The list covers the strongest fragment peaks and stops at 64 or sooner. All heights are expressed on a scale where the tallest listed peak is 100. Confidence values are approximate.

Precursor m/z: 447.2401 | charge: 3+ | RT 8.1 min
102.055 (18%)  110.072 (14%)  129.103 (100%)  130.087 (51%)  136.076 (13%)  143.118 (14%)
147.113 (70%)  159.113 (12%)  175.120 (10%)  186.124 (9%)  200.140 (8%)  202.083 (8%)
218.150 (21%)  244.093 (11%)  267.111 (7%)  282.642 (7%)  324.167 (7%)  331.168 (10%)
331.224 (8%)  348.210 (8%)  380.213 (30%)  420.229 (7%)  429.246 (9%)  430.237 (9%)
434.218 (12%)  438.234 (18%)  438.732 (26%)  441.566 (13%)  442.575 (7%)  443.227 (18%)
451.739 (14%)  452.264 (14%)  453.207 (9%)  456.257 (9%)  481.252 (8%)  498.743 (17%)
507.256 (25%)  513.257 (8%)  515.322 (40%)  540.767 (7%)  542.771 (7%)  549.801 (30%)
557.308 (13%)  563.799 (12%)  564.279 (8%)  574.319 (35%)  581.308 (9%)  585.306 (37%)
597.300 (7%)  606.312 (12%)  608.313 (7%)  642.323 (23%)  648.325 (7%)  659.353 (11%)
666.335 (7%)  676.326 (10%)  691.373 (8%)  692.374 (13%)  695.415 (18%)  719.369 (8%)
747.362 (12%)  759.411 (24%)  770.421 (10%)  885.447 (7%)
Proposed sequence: KSVHEPM[Oxidation]PTGIK - almost certain
Modifications: oxidation on M7
Molecular formula: C58H98N16O18S
Calculated monoisotopic mass: 1338.6966 Da
Share of listed intensity explained: 47%
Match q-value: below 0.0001
From protein: ATP synthase subunit alpha (atpA, Q72E02)
Location: 140-151
Organism: Nitratidesulfovibrio vulgaris
Ions assigned:
102.055 (18%) [imm. E]  110.072 (14%) [imm. H]  129.103 (100%) [y1-H2O]  130.087 (51%) [y1-NH3]  136.076 (13%) [?]  143.118 (14%) [?]
147.113 (70%) [y1]  159.113 (12%) [y3(2+)]  175.120 (10%) [?]  186.124 (9%) [?]  200.140 (8%) [?]  202.083 (8%) [?]
218.150 (21%) [?]  244.093 (11%) [?]  267.111 (7%) [?]  282.642 (7%) [b5-NH3(2+)]  324.167 (7%) [internal SVH]  331.168 (10%) [b6-NH3(2+)]
331.224 (8%) [?]  348.210 (8%) [y7-CH4SO(2+)]  380.213 (30%) [y7(2+)]  420.229 (7%) [?]  429.246 (9%) [?]  430.237 (9%) [?]
434.218 (12%) [?]  438.234 (18%) [?]  438.732 (26%) [?]  441.566 (13%) [p-NH3(3+)]  442.575 (7%) [?]  443.227 (18%) [?]
451.739 (14%) [?]  452.264 (14%) [b4]  453.207 (9%) [?]  456.257 (9%) [?]  481.252 (8%) [?]  498.743 (17%) [?]
507.256 (25%) [?]  513.257 (8%) [y9(2+)]  515.322 (40%) [y5]  540.767 (7%) [b10(2+)]  542.771 (7%) [?]  549.801 (30%) [?]
557.308 (13%) [?]  563.799 (12%) [?]  564.279 (8%) [b5-NH3]  574.319 (35%) [?]  581.308 (9%) [b5]  585.306 (37%) [?]
597.300 (7%) [b11(2+)]  606.312 (12%) [y11(2+)]  608.313 (7%) [?]  642.323 (23%) [?]  648.325 (7%) [?]  659.353 (11%) [?]
666.335 (7%) [?]  676.326 (10%) [?]  691.373 (8%) [?]  692.374 (13%) [?]  695.415 (18%) [y7-CH4SO]  719.369 (8%) [?]
747.362 (12%) [?]  759.411 (24%) [y7]  770.421 (10%) [?]  885.447 (7%) [?]

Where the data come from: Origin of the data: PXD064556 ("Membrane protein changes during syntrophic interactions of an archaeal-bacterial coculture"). The study's record names Nitratidesulfovibrio vulgaris str. Hildenborough and Methanococcus maripaludis S2. Experimental condition: material: whole cells; medium: CCMA medium, anaerobic, 37 °C; time: stationary phase. For digestion, trypsin was used. Peptides were fragmented with HCD and the spectra were recorded on Orbitrap Exploris 480.